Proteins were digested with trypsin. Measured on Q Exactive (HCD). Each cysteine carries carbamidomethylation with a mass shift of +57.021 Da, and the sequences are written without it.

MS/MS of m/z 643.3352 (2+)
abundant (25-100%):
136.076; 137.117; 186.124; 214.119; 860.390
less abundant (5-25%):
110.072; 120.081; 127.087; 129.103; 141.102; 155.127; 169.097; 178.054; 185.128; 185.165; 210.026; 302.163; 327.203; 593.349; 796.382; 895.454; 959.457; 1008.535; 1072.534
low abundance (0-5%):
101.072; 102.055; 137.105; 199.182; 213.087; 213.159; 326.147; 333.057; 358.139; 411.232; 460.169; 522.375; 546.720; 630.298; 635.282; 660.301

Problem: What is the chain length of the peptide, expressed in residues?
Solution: 11 residues long.

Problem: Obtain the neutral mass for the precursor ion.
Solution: (m/z − 1.00728) × 2 = 1284.656 Da.

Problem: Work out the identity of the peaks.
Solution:
155.127 → y1 +K(+8.01)
302.163 → y2 +M(+15.99)
630.298 → y5 +DNV
860.390 → y7 +TE
959.457 → y8 +V
1072.534 → y9 +L
214.119 → b2 +NV
327.203 → b3 +L
137.117 → y1-H2O
895.454 → y8-CH4SO
186.124 → a2
185.165 → int(VL-CO)
213.159 → int(VL)
460.169 → int(TEDN)
102.055 → imm(E)

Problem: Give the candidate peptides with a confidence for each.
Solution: NVLVTEDNVM(+15.99)K(+8.01) (confidence 0.99)

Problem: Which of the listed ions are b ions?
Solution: b2 and b3.

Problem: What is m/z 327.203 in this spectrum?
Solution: m/z 327.203 represents b3, namely the first 3 residues (NVL), charge 1+.

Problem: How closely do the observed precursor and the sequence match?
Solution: By calculation the m/z is 643.3310, which means an error of +6.5 ppm.